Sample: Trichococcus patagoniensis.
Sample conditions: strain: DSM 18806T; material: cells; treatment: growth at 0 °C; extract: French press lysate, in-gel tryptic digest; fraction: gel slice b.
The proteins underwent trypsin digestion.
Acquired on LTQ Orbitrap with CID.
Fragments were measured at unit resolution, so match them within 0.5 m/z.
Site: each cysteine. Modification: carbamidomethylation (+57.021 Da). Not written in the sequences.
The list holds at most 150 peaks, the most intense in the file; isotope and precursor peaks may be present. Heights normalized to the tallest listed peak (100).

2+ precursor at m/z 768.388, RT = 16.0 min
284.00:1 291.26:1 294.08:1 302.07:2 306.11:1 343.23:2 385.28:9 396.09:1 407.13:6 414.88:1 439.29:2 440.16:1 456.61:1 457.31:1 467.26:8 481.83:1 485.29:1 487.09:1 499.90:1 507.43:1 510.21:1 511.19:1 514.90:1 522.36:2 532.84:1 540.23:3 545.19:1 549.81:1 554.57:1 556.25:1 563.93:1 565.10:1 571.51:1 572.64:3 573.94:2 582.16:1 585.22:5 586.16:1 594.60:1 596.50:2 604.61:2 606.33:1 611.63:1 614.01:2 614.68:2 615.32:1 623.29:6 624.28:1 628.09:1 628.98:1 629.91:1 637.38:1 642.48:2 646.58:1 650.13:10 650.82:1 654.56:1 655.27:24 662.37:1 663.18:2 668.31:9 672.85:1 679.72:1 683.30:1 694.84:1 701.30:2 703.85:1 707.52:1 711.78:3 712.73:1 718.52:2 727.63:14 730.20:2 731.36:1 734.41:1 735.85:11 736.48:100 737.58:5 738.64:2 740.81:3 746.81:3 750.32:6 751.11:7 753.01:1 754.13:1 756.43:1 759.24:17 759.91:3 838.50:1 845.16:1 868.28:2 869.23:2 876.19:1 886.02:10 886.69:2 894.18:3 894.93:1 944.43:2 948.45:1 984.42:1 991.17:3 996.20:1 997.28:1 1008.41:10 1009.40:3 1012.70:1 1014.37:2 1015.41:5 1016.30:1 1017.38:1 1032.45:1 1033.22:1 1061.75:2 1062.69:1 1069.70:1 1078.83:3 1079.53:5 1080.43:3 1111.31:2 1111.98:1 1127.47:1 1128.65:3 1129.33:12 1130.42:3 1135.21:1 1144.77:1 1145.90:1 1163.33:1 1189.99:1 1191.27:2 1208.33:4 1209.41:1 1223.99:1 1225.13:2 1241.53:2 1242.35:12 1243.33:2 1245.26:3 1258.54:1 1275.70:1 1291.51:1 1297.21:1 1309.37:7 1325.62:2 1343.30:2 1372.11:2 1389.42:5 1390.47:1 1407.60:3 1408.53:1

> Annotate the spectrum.
m/z 407.13: y3
m/z 540.23: y9++
m/z 604.61: y10++
m/z 650.13: y5
m/z 655.27: y11++
m/z 711.78: y12++
m/z 759.24: p-H2O++
m/z 868.28: b8-H2O
m/z 886.02: b8
m/z 894.18: y7
m/z 991.17: y8-NH3
m/z 1008.41: y8
m/z 1009.40: y8 iso1
m/z 1129.33: b10
m/z 1130.42: b10 iso1
m/z 1208.33: y10
m/z 1209.41: y10 iso1
m/z 1242.35: b11
m/z 1243.33: b11 iso1
m/z 1309.37: y11
m/z 1389.42: b12
m/z 1390.47: b12 iso1

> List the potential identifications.
LLTEANEDKDIM(ox)K - 0.99

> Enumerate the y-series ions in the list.
y3, y5, y7, y8, y9, y10, y11 and y12.

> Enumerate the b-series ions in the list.
b8, b10, b11 and b12.

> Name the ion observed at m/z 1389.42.
m/z 1389.42, ion b12, the first 12 residues (LLTEANEDKDIM), charge 1+.